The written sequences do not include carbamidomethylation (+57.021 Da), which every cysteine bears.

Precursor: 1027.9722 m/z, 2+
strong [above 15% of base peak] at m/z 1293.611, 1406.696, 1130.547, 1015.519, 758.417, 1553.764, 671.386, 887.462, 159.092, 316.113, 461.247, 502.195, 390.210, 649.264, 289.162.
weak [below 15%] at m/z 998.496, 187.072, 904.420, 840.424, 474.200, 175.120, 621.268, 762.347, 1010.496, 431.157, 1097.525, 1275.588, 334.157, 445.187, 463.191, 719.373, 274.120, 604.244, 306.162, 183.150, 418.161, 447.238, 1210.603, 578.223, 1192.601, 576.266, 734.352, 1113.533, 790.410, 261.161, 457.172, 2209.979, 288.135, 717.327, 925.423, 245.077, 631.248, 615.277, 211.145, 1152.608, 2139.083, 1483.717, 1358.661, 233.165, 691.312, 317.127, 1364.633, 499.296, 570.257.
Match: ADEWFLYDQESPIATGGR
Confidence: near certain
Formula: C92H131N23O31
Calculated monoisotopic mass: 2053.9381 Da
Share of listed intensity explained: 81%
Cleavages seen: 14 of 17
From protein: Acyl-CoA thioesterase 2 (tesB1, A0ABY3YVN0)
Species: Streptomyces rimosus
Observed mass: 2053.930 Da
Order not shown by the fragments: A1-D2, P12-I13
Explained peaks: {"159.092": "imm(W)", "175.120": "y1", "183.150": "internal-PI-CO", "187.072": "b2", "211.145": "internal-PI", "233.165": "internal-FL-CO", "245.077": "internal-DE", "261.161": "internal-FL", "289.162": "y3", "306.162": "internal-WF-CO", "316.113": "b3", "334.157": "internal-WF", "390.210": "y4", "431.157": "internal-DEW", "447.238": "internal-WFL", "461.247": "y5", "474.200": "a4", "502.195": "b4", "578.223": "internal-DEWF", "621.268": "a5", "631.248": "b5-H2O", "649.264": "b5", "671.386": "y7", "734.352": "a6", "758.417": "y8", "762.347": "b6", "887.462": "y9", "998.496": "y10-NH3", "1015.519": "y10", "1130.547": "y11", "1293.611": "y12", "1406.696": "y13", "1553.764": "y14"}

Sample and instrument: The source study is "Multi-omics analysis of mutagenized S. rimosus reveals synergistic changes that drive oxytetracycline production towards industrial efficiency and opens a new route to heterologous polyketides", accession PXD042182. organism=Streptomyces rimosus subsp. rimosus. Experimental condition: material: cells. Protease for the digest: trypsin. The instrument was Q Exactive HF. Peaks come from MaxQuant's processed lists, in which most multiply charged fragments are given as 1+.